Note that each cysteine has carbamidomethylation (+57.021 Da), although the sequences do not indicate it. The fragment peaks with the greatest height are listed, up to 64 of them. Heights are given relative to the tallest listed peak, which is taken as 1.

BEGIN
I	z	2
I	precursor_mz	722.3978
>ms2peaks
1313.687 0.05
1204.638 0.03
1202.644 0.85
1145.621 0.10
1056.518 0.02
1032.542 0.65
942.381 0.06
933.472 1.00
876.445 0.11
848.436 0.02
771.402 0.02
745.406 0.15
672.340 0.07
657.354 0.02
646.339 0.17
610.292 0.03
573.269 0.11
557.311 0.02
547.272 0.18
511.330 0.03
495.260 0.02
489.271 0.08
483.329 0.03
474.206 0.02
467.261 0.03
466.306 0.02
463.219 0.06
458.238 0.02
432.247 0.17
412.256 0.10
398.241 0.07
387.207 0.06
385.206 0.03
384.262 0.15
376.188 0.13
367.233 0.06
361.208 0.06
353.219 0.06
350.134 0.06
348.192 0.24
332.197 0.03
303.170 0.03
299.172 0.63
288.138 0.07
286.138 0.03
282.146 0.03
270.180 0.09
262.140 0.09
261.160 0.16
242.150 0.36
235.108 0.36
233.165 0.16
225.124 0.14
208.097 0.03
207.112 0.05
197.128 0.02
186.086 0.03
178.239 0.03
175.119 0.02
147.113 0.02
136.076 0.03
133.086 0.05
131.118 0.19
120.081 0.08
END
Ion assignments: 147.113 = y1 +K | 262.140 = y2 +D | 361.208 = y3 +V | 432.247 = y4 +A | 547.272 = y5 +D | 646.339 = y6 +V | 745.406 = y7 +V | 876.445 = y8 +M | 933.472 = y9 +G | 1032.542 = y10 +V | 1145.621 = y11 +L | 1202.644 = y12 +G | 242.150 = b2 +LQ | 299.172 = b3 +G | 412.256 = b4 +L | 458.238 = y9-18^2+ | 1313.687 = y13-17 | 225.124 = b2-17 | 282.146 = b3-17 | 384.262 = a4 | 186.086 = int(QG) | 270.180 = int(GLV) | 286.138 = int(VDA) | 288.138 = int(VGM) | 385.206 = int(VVDA) | 387.207 = int(VGMV) | 398.241 = int(QGLV)
Best candidate: LQGLVGMVVDAVDK, 99%
Modified residues: none; Chemical formula: C63H110N16O20S; Theoretical neutral mass: 1442.7803 Da; Precursor error: +0.5 ppm; Bond coverage: 12 of 13; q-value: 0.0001; Protein: Disks large homolog 5 (LOC113497825, A0A7E5VZ57); Location: 396-409; Species: Trichoplusia ni; Precursor neutral mass: 1442.781 Da

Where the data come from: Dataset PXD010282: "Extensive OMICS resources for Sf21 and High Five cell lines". Organisms in this study: Spodoptera frugiperda and Trichoplusia ni. Conditions of this sample: strain: High Five; material: cells; extract: tryptic peptides, high pH reversed-phase prefractionated; method: MaxQuant Andromeda peak list, HCD FTMS. The protease here was trypsin. Processing: isotope clusters collapsed and converted to charge 1; other peaks left as measured.